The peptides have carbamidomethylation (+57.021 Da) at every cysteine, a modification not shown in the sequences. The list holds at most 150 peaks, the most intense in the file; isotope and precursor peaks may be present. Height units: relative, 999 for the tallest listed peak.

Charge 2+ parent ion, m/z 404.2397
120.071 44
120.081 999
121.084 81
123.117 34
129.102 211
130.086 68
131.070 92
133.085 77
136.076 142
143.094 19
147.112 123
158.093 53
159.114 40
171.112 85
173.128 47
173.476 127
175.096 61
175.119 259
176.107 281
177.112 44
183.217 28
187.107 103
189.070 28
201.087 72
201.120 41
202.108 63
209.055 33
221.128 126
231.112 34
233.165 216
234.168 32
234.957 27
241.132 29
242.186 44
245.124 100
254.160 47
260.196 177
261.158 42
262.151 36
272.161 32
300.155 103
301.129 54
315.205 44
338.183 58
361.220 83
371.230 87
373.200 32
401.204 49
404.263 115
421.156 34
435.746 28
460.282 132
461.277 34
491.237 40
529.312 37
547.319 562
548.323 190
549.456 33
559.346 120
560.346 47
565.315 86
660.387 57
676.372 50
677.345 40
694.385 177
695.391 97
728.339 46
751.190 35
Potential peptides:
* LFSVVSR (99%)
Elemental formula: C37H62N10O10; Calculated monoisotopic mass: 806.4650 Da; Bond coverage: 6 of 6; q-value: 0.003; Taxon: Mus musculus; Precursor neutral mass: 806.465 Da
Fragment matches: immonium F = 120.081 | y5 = 547.319 | y1 = 175.119 | a2 = 233.165 | y5 M+1 = 548.323 | y6 = 694.385 | y4 = 460.282 | internal-SV = 187.107 | y2-NH3 = 245.124 | y6 M+1 = 695.391 | y3 = 361.220 | immonium F M+1 = 121.084 | y1-NH3 = 158.093 | y6-H2O = 676.372 | b2 = 261.158 | internal-SV-CO = 159.114 | y5-H2O = 529.312 | y2 = 262.151 | a2 M+1 = 234.168

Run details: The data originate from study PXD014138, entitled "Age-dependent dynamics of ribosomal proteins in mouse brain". Sample from Mus musculus. The study examines how ribosomal protein composition changes with age in mouse brain tissues (cerebellum, hippocampus, cortex) compared with liver. Monosomes and polysomes were isolated at juvenile, young adult and mature adult ages and their proteins quantified by LC-MS/MS. Only one run is present, which appears to be a spectral library acquisition. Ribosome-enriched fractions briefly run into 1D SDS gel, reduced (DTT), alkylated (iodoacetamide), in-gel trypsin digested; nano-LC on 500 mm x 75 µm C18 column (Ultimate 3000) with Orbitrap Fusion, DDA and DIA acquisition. The sample: strain: CD-1 IGS. Peptides were generated by digestion with trypsin. Instrument = Orbitrap Fusion.